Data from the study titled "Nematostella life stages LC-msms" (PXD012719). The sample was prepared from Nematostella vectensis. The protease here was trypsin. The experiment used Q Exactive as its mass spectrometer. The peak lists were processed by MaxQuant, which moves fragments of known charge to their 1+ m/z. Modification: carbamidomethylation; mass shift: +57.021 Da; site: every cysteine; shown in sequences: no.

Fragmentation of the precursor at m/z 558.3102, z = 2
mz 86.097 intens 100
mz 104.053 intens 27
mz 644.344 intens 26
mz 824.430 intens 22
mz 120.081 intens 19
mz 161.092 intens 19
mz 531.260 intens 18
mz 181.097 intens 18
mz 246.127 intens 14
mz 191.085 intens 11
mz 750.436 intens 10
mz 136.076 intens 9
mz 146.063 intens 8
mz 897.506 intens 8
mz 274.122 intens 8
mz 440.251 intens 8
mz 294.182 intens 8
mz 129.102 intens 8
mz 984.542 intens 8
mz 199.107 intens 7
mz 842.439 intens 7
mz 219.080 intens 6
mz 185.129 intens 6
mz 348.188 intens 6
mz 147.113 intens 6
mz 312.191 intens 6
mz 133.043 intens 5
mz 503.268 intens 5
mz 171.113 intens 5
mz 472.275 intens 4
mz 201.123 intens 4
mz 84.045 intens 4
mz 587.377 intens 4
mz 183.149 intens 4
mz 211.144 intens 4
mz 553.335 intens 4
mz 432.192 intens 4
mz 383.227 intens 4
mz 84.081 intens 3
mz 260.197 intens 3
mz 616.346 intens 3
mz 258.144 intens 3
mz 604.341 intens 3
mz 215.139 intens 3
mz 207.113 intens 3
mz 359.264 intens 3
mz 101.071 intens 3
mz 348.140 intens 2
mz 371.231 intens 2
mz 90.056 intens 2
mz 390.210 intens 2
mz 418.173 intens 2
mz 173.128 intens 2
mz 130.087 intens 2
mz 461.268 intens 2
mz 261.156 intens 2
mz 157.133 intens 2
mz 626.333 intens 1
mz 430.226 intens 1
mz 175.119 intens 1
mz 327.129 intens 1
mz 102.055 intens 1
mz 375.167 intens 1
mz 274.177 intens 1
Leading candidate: CITGVLPTLAA - 99%
Modified residues: only the fixed ones | Calculated monoisotopic mass: 1114.6056 Da | Mass error: +0.2 ppm | Protein: Vitellogenin (NEMVEDRAFT_v1g205229, A7S177) | Residues: 1079-1089 | Peptide ends: one end was not made by the enzyme | Residues the ladder does not order: C1-I2, P7-T8
Matched peaks: {"immonium L/I": 86.097, "b6": 644.344, "b8-H2O": 824.430, "y2": 161.092, "b5": 531.260, "internal PT-H2O": 181.097, "a2": 246.127, "b2": 274.122, "internal LPT-H2O": 294.182, "internal PT": 199.107, "b8": 842.439, "internal LA": 185.129, "internal LPT": 312.191, "a1": 133.043, "a5": 503.268, "internal PT-CO": 171.113, "y5": 472.275, "internal LP-CO": 183.149, "internal LP": 211.144, "b4": 432.192, "internal PTLA": 383.227, "a6": 616.346, "internal TGV": 258.144, "internal IT": 215.139, "internal ITGV": 371.231, "y1": 90.056, "internal LA-CO": 157.133, "b6-H2O": 626.333, "b3": 375.167, "y3": 274.177}